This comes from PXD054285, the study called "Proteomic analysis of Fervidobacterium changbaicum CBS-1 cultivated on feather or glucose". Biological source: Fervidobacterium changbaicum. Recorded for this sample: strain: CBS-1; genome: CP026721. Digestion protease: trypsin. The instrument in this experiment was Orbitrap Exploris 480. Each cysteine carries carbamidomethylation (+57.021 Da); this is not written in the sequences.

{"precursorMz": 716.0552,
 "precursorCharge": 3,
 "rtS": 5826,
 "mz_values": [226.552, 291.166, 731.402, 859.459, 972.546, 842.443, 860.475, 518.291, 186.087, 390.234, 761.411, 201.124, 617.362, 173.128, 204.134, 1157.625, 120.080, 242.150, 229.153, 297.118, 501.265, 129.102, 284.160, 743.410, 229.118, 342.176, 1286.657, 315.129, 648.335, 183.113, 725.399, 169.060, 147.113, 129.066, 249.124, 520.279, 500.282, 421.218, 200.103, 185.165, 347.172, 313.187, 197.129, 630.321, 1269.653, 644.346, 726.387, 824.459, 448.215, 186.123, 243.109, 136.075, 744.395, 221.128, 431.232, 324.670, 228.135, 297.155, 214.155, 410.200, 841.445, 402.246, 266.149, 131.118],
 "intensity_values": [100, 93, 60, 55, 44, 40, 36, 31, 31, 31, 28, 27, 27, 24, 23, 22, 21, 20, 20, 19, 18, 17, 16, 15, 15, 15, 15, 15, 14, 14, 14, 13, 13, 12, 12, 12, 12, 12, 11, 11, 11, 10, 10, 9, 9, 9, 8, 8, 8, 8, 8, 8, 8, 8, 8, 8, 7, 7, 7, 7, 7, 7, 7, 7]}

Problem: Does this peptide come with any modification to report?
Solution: No modifications to list.

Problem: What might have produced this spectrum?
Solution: VTTFAQLVEGQLQNVQVSGK
How sure: 0.99

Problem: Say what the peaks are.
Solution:
m/z 147.113: y1
m/z 204.134: y2
m/z 291.166: y3
m/z 390.234: y4
m/z 518.291: y5
m/z 617.362: y6
m/z 731.402: y7
m/z 859.459: y8
m/z 972.546: y9
m/z 1157.625: y11
m/z 1286.657: y12
m/z 201.124: b2
m/z 520.279: b5
m/z 648.335: b6
m/z 761.411: b7
m/z 129.102: y1-H2O
m/z 186.123: y2-H2O
m/z 500.282: y5-H2O
m/z 501.265: y5-NH3
m/z 841.445: y8-H2O
m/z 842.443: y8-NH3
m/z 1269.653: y12-NH3
m/z 183.113: b2-H2O
m/z 284.160: b3-H2O
m/z 431.232: b4-H2O
m/z 630.321: b6-H2O
m/z 743.410: b7-H2O
m/z 744.395: b7-NH3
m/z 173.128: a2
m/z 186.087: internal GQ
m/z 200.103: internal AQ
m/z 214.155: internal QL-CO
m/z 221.128: internal TF-CO
m/z 228.135: internal VQ
m/z 229.118: internal VE
m/z 242.150: internal QL
m/z 243.109: internal QN
m/z 249.124: internal TF
m/z 297.118: internal EGQ-H2O
m/z 313.187: internal AQL
m/z 315.129: internal EGQ
m/z 342.176: internal QNV
m/z 347.172: internal FAQ
m/z 448.215: internal TFAQ
m/z 120.080: imm(F)

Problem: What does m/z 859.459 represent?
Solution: The annotation at m/z 859.459 is y8, which stands for the last 8 residues (QNVQVSGK), charge 1+.

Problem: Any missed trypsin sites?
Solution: None were missed.

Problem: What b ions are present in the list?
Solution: b2, b5, b6 and b7.